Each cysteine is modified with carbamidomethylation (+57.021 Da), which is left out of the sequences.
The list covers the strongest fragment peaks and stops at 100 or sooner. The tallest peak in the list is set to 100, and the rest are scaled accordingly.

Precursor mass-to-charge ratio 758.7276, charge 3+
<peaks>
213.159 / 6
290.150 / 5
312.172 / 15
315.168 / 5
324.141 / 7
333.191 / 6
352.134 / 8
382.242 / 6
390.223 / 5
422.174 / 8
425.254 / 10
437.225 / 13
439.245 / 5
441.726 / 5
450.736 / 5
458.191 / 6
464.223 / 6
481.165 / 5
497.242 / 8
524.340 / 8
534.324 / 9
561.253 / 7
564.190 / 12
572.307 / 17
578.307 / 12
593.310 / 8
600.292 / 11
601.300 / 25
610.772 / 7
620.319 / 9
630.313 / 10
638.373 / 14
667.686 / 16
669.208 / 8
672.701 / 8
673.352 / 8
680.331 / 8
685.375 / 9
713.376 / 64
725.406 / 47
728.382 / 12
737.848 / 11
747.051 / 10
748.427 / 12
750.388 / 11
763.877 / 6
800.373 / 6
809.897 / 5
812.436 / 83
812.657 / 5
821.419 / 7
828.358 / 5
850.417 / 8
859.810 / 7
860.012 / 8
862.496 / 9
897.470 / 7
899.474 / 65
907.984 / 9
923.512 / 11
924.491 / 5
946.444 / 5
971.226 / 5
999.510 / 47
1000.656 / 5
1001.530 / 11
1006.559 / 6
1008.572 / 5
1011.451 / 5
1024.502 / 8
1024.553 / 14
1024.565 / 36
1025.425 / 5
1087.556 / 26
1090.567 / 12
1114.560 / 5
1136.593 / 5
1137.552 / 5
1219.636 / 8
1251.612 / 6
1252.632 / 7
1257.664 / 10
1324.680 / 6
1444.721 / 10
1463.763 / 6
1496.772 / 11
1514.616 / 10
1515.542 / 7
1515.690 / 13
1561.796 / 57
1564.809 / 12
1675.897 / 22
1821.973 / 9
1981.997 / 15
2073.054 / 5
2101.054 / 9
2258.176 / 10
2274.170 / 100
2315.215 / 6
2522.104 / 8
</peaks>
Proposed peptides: {"YLWHIPLTYSTSSSNVIHR": "confident"}
Mods: none
Formula: C105H156N28O29
Calculated monoisotopic mass: 2273.1593 Da
Error: +0.7 ppm
Explained intensity: 47%
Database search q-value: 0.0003
Source protein: Endoplasmic reticulum aminopeptidase 2 (ERAP2, Q6P179)
Protein positions: 584-602
Species: Homo sapiens
Residues whose order the peaks leave open: Y1-L2, W3-H4, P6-L7, S10-T11, N15-I17, H18-R19
Fragment ions: 213.159 int VI, 312.172 y2, 441.726 y8-NH3²⁺, 600.292 b4, 638.373 y5, 713.376 b5, 725.406 y6, 809.897 b14-H2O²⁺, 812.436 y7, 897.470 y16-H2O²⁺, 899.474 y8, 923.512 b7, 999.510 y17²⁺, 1006.559 b8-H2O, 1024.565 b8, 1087.556 y10, 1444.721 b12-H2O, 1561.796 y14, 2274.170 prec

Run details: The material is from Homo sapiens. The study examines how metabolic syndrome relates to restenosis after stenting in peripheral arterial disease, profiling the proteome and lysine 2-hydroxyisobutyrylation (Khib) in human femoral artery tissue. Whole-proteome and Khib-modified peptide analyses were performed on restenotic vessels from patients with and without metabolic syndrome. Digestion was done with trypsin. Data acquired on timsTOF Pro. Where isotope peaks gave a fragment's charge, it was converted to its singly charged m/z.